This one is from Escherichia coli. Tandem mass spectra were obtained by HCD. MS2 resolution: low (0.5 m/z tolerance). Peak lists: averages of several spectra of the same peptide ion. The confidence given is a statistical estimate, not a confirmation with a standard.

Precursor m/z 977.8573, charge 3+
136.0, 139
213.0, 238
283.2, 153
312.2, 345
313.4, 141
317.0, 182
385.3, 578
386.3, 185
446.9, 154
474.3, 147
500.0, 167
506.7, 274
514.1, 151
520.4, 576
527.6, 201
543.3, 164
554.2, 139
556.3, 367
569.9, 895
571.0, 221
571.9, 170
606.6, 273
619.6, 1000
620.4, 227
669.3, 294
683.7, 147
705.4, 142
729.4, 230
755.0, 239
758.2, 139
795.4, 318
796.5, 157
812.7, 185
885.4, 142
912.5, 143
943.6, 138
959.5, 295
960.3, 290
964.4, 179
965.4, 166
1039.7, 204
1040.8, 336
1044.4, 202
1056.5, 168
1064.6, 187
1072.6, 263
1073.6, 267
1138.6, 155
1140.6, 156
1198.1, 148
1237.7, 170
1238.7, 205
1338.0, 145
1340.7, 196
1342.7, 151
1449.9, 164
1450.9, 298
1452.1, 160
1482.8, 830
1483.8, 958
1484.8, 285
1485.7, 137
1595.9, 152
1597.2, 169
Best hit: ARPAIGDNPFVVVLPDVVIDDASADPLR
Probability: 99%
Modified residues: none | Chemical formula: C131H211N35O41 | Bond coverage: 11 of 27 | Source protein: UTP--glucose-1-phosphate uridylyltransferase (galF, P0AAB6) | Organism: Escherichia coli | Residues whose order the peaks leave open: A1-N8, P15-V18, A22-D25, P26-R28
Explained peaks: y3 (385.3) | y3 isotope (386.3) | b9^2 (446.9) | b10^2 (520.4) | b11^2 (569.9) | b12^2 (619.6) | y7 (729.4) | b8 (795.4) | b8 isotope (796.5) | y9 (959.5) | b10 (1039.7) | y10 (1072.6) | b11 (1138.6) | b12 (1237.7) | b14 (1449.9) | y14 (1482.8) | y14 isotope (1483.8) | y15 (1595.9)